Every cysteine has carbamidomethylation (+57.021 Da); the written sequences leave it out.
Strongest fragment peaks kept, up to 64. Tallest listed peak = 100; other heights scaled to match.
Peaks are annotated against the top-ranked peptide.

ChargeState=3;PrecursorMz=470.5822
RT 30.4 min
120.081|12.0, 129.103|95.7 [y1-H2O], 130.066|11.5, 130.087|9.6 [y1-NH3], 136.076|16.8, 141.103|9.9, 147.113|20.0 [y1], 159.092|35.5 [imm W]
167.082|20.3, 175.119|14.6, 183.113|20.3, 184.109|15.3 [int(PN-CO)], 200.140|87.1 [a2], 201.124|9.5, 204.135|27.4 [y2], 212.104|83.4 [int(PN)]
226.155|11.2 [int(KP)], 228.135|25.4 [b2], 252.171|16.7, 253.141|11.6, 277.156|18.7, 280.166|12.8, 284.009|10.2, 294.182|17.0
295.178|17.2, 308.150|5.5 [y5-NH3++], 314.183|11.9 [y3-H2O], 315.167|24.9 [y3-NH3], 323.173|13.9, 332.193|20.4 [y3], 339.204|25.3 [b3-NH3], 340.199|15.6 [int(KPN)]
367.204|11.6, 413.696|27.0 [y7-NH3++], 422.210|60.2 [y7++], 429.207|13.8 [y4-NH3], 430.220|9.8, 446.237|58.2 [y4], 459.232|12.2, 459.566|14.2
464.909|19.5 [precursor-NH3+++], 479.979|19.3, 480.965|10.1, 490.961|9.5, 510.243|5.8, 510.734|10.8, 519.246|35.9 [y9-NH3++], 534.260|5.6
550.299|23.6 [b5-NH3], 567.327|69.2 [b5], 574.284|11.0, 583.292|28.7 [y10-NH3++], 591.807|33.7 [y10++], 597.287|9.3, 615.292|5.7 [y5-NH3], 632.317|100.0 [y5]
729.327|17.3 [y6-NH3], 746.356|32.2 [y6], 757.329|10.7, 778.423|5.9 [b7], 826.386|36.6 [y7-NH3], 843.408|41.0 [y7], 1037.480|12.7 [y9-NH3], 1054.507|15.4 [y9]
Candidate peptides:
- NLKPNPNWNQGK (99%)
Molecular formula: C62H96N20O18
Monoisotopic mass: 1408.7211 Da
Error: +2.6 ppm
Bonds covered: 9 of 11

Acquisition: Species of origin: Homo sapiens. The proteins were cleaved with trypsin. Fragmentation was done with HCD.